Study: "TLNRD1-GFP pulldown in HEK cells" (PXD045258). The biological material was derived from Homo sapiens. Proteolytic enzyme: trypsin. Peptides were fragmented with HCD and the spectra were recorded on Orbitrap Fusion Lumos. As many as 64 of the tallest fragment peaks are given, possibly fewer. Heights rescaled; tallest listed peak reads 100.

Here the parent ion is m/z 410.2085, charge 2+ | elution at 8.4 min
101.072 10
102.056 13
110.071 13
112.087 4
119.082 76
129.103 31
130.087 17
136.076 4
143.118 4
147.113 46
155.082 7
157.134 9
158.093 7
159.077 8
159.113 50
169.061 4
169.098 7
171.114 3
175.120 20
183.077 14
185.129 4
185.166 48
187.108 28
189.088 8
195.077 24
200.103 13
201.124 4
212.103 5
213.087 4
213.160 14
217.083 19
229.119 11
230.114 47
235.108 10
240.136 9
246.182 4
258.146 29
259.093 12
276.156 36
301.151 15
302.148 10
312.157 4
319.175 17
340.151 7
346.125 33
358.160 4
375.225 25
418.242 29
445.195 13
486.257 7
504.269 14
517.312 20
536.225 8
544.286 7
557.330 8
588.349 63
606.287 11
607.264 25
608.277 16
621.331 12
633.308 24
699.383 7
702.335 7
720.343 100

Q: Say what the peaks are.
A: 147.113 is y1 +K; 276.156 is y2 +E; 375.225 is y3 +V; 504.269 is y4 +E; 633.308 is y5 +E; 720.343 is y6 +S; 187.108 is b2 +VS; 445.195 is b4 +EE; 129.103 is y1-H2O; 130.087 is y1-NH3; 258.146 is y2-H2O; 486.257 is y4-H2O; 702.335 is y6-H2O; 169.098 is b2-H2O; 159.113 is a2; 340.151 is int EEV-H2O; 346.125 is int SEE; 358.160 is int EEV; 102.056 is immonium E

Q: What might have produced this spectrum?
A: {"VSEEVEK": "very strong"}

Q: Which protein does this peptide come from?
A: Protein AATF (AATF, Q9NY61), residues 217 to 223.